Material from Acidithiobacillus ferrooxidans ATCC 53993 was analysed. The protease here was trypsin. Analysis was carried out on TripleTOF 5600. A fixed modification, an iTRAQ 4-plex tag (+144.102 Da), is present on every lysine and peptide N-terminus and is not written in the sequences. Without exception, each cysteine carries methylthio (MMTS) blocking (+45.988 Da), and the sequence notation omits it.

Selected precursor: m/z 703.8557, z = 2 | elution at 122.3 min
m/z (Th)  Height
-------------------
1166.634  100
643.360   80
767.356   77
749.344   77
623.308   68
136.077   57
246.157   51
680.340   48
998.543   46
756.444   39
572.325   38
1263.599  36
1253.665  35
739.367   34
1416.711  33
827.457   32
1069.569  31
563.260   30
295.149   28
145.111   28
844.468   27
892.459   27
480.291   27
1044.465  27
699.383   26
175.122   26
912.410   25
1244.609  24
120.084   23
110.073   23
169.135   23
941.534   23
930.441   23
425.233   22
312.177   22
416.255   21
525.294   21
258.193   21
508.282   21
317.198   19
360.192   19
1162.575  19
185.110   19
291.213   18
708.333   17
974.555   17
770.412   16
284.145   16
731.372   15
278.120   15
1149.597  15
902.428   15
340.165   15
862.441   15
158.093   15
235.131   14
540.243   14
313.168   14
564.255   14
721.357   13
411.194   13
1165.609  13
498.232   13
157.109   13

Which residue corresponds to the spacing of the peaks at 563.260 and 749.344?
The gap comes to 186.084. The residue that fits is tryptophan (W), residue mass 186.079.

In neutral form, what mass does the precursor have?
By the relation M = (m/z − 1.00728) × 2, M is 1405.697 Da.

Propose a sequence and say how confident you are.
TAMDWLLADAR
How sure: 99%

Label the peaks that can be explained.
| m/z | ion |
|---|---|
| 749.344 | b5 |
| 246.157 | b1 |
| 827.457 | y7-NH3 |
| 563.260 | b4 |
| 145.111 | tag ion |
| 844.468 | y7 |
| 175.122 | y1 |
| 317.198 | b2 |
| 862.441 | b6 |
| 158.093 | y1-NH3 |
| 157.109 | y1-H2O |

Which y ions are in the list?
y1 and y7.

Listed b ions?
b1, b2, b4, b5 and b6.

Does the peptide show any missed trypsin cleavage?
Missed cleavages: none.

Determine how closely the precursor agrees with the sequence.
The calculated m/z comes out at 703.8646, for an error of -12.6 ppm.